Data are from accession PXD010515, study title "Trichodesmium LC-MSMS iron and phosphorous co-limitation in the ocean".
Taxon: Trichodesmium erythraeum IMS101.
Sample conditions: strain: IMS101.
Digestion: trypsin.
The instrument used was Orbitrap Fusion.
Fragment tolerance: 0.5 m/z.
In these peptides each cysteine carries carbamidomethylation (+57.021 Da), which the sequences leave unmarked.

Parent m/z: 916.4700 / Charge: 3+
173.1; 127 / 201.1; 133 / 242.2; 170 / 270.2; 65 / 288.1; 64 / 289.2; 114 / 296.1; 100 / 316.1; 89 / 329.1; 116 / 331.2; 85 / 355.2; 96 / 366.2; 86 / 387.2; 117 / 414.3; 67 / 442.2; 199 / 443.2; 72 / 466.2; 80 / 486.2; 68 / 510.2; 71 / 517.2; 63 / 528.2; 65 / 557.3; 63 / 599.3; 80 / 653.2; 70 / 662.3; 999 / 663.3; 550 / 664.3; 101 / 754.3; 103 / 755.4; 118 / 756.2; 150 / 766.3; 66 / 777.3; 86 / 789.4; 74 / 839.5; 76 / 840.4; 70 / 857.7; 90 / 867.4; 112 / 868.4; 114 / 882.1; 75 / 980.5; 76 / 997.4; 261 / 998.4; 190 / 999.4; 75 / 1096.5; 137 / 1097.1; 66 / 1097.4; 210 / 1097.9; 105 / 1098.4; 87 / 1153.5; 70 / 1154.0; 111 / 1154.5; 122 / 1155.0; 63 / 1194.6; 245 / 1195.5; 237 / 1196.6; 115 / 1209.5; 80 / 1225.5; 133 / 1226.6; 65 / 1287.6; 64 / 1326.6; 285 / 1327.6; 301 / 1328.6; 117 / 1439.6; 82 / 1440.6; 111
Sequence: ISLQLTDATLDHITEVGYDPVYGAR
Chance of being right: 0.99
PTMs: none | Calculated mass: 2746.3814 Da | Explained intensity: 52% | Bonds covered: 13 of 24 | Protein match: Chaperone protein ClpB (clpB, Q10YU4) | Position in protein: 830-854 | Measured neutral mass: 2746.388 Da
Peak identities: 662.3: y6+ | 663.3: y6+ 13C | 1326.6: y12+ | 997.4: y9+ | 1097.4: y20++ | 442.2: b4+ | 998.4: y9+ 13C | 1096.5: y10+ | 201.1: b2+ | 1225.5: y11+ | 173.1: a2+ | 1154.5: b11-NH3+ | 867.4: b16-NH3++ or b16-H2O++ | 1154.0: y21++ | 754.3: b7-NH3+ | 296.1: b3-H2O+ | 777.3: y7+ | 1439.6: y13+ | 466.2: y4+ | 789.4: y14++ | 443.2: b4+ 13C | 414.3: a4+ | 1226.6: y11+ 13C | 1287.6: b24++